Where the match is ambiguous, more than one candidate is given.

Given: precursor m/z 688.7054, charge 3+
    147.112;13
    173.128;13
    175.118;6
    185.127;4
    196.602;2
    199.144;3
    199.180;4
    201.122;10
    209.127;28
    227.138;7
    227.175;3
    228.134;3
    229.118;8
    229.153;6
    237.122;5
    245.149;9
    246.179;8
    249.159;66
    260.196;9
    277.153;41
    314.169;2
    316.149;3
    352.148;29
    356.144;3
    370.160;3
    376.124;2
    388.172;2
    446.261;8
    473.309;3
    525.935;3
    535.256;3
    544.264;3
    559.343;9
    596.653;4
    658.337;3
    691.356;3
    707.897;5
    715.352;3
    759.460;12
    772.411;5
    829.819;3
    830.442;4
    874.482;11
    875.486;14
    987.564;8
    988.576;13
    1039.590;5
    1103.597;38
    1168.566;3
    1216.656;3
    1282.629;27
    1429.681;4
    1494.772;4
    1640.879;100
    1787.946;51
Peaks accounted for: 147.11 y1 +K; 260.20 y2 +L; 473.31 y4 +NV; 707.90 y12++; 772.41 y13++ +E; 1640.88 y14 +P; 1787.95 y15 +F; 596.65 y15+++; 277.15 b2 +YL; 249.16 a2; 201.12 int. VE-CO; 229.12 int. VE; 356.14 int. PEE
Rank 1: YLFPEESRVEELVNVLK [0.90]
Molecular formula: C95H150N22O29 | Monoisotopic mass: 2063.0939 Da | Precursor mass error: +0.2 ppm | Matched intensity: 49% | Bond coverage: 7 of 16 | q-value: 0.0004

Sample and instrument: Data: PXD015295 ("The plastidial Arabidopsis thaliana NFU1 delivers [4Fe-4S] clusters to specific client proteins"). The sample was prepared from Arabidopsis thaliana. Conditions of this sample: material: seedlings; time: 14 days; extract: anti-GFP co-immunoprecipitate. The digesting enzyme was trypsin. Note that the instrument was Q Exactive. Fragment m/z values are singly charged equivalents where a charge could be assigned, and as recorded otherwise.